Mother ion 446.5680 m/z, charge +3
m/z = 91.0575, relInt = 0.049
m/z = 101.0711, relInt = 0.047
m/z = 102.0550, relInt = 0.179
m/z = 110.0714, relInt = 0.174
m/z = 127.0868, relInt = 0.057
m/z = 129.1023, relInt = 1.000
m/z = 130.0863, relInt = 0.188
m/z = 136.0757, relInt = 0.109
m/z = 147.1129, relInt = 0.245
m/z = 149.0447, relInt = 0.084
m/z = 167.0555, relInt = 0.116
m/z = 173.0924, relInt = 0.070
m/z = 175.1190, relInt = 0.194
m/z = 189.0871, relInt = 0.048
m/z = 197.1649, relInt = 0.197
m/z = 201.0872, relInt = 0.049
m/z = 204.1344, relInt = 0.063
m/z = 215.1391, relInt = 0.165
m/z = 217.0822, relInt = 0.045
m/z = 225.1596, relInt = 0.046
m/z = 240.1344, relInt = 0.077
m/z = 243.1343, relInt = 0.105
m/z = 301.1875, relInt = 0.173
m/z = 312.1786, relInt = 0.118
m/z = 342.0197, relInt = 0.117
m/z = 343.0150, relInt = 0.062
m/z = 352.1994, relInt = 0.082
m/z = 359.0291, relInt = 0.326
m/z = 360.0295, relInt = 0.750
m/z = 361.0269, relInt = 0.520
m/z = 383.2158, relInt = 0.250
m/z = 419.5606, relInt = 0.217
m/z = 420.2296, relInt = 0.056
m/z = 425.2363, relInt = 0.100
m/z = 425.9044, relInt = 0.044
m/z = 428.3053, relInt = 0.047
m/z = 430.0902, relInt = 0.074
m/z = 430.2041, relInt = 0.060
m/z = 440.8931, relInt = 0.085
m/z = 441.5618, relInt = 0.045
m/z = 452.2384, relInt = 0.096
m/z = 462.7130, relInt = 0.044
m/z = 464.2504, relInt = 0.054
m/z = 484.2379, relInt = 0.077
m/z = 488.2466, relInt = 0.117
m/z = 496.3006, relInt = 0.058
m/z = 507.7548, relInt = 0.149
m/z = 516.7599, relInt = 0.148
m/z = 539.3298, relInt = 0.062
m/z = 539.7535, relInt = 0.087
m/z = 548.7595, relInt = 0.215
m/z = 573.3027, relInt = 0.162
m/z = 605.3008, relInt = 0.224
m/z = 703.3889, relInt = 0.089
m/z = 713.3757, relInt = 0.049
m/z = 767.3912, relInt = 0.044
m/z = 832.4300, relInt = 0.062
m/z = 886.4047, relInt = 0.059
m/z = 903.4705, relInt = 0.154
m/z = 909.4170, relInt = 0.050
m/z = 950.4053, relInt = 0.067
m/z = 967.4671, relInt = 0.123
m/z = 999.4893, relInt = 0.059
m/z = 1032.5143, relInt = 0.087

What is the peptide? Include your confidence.
KIEAEM[Oxidation]RYPGK
Match confidence: 99%

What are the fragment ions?
ion	m/z
y1-H2O+	129.1023
y1+	147.1129
y10++	605.3008
y9++	548.7595
y1-NH3+	130.0863
immonium E	102.0550
y3+	301.1875
y10-CH4SO++	573.3027
y8-CH4SO+	903.4705
y9-CH4SO++	516.7599
y8+	967.4671
immonium Y	136.0757
b4-NH3+	425.2363
y8-CH4SO++	452.2384
y6-CH4SO+	703.3889
y9-H2O++	539.7535
y9-CH4SO+	1032.5143
precursor-NH3+++	440.8931
y8++	484.2379
y2+	204.1344
y7-CH4SO+	832.4300
y4+	464.2504
b2-NH3+	225.1596
y6+	767.3912

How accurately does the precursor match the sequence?
Error in ppm: +0.9 (calculated m/z 446.5676).

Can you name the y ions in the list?
y1, y2, y3, y4, y6, y8, y9 and y10.

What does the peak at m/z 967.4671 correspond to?
Peak at m/z 967.4671, assigned y8+: the last 8 residues (AEMRYPGK), charge 1+.